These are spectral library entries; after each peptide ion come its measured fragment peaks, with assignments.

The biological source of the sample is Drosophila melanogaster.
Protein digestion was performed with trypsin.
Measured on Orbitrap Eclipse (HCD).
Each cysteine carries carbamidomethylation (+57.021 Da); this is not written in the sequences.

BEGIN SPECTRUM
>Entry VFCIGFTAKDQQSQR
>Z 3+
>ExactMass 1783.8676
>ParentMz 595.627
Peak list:
147.1012 [51],
149.0804 [100],
165.1017 [20],
175.1185 [20] <y1>,
181.6146 [21],
187.0961 [34] <y3-NH3²⁺>,
205.1068 [54],
217.1065 [20],
219.1487 [80] <a2>,
223.1172 [56],
241.1279 [17],
246.1265 [69],
247.1436 [20] <b2>,
279.1442 [29],
297.1547 [21],
308.1063 [21] <int(FC)>,
331.1430 [19] <int(CIG)>,
355.0693 [18],
356.0708 [29],
357.0670 [32],
371.1906 [18],
407.1742 [31] <b3>,
445.2278 [25] <y7²⁺>,
475.0029 [25],
480.7462 [21] <y8²⁺>,
633.3144 [66] <y11²⁺>,
633.8151 [78] <y11²⁺ M+1>,
646.3249 [44] <y5>,
689.8572 [36] <y12²⁺>,
690.3562 [39] <y12²⁺ M+1>,
761.3530 [80] <y6>,
769.8705 [45] <y13²⁺>,
770.3715 [51] <y13²⁺ M+1>,
843.9086 [17],
889.4457 [43] <y7>,
960.4834 [39] <y8>,
963.4649 [17],
1061.5291 [50] <y9>,
1265.6215 [28] <y11>,
1266.6245 [29] <y11 M+1>
END SPECTRUM
P(correct): 90%

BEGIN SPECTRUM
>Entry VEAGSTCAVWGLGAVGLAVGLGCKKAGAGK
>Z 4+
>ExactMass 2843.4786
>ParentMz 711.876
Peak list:
159.0913 [73] <imm(W)>,
201.1229 [25] <a2>,
228.1339 [12] <int(GLG)>,
229.1178 [27] <b2>,
242.1499 [9] <int(LGA)>,
244.1076 [16] <int(WG)>,
285.1557 [8] <int(GAVG)>,
398.2393 [10],
403.2290 [10] <y5>,
531.3226 [9] <y6>,
561.3137 [28],
608.8442 [17] <y13²⁺>,
651.6954 [16],
668.3455 [9],
684.3767 [25],
693.8965 [62] <y15²⁺>,
716.4177 [9],
740.2985 [9],
743.4294 [38] <y16²⁺>,
758.3122 [20] <b8-H2O>,
776.3226 [34] <b8>,
778.4377 [10],
778.9469 [18] <y17²⁺>,
787.4255 [10],
807.4592 [100] <y18²⁺>,
863.4865 [14],
864.0006 [23] <y19²⁺>,
875.3900 [30] <b9>,
876.4731 [24] <y9>,
892.5120 [72] <y20²⁺>,
964.5319 [31],
985.5515 [63] <y21²⁺>,
989.5519 [9] <y10>,
1035.5878 [11],
1046.5751 [45] <y11>,
1077.6165 [10],
1118.4899 [22] <b11>,
1145.6432 [19] <y12>,
1216.6829 [17] <y13>,
1386.7830 [18] <y15>
END SPECTRUM
P(correct): 99%

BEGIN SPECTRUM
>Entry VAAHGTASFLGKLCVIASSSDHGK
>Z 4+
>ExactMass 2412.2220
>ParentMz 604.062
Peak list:
159.0916 [11],
173.1284 [10],
177.1120 [31],
186.1235 [12] <y2-H2O>,
195.1226 [19],
239.1489 [20],
283.1757 [20],
327.2015 [31],
341.1927 [23] <y3>,
456.2239 [10] <y4>,
543.2524 [15] <y5>,
558.3069 [18],
587.3273 [44],
608.3149 [13] <b7>,
630.2840 [30] <y6>,
638.3137 [20],
656.3073 [11],
661.8654 [10],
671.3900 [12],
677.3361 [15] <b8-H2O>,
693.3712 [13],
695.3468 [21] <b8>,
699.3050 [10] <y7-H2O>,
707.3690 [41] <b14²⁺>,
709.3521 [37],
717.3157 [69] <y7>,
729.8726 [13] <y14²⁺>,
742.9051 [20],
756.9026 [26] <b15²⁺>,
758.7921 [11],
770.3425 [16] <y8-H2O>,
780.3877 [16],
788.3530 [100] <y8>,
824.4057 [22] <b9-H2O>,
842.4150 [27] <b9>,
884.4177 [41] <y9-NH3>,
901.4343 [26] <y9>,
955.4984 [30] <b10>,
1012.5194 [14] <b11>,
1029.5472 [15]
END SPECTRUM
P(correct): 99%